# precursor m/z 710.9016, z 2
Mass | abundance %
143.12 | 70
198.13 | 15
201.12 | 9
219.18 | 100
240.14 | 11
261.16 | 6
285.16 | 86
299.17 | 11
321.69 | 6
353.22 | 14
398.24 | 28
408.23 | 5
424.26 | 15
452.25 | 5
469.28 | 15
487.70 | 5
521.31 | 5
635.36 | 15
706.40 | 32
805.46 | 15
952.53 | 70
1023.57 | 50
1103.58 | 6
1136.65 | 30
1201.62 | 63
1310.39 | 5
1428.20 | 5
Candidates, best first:
  (cam)-LNLAFVANLFNK [medium]
What each peak is:
y(2)	261.16
y(3)	408.23
y(4)	521.31
y(5)	635.36
y(6)	706.40
y(7)	805.46
y(8)	952.53
y(9)	1023.57
y(10)	1136.65
b(2)	285.16
b(3)	398.24
b(4)	469.28
a(1)	143.12
internal NLA	299.17

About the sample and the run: Origin (species): Homo sapiens. Recorded for this sample: material: laser-microdissected glomeruli (FFPE kidney biopsy); clinical group: dense deposit disease. The proteins had been digested by trypsin.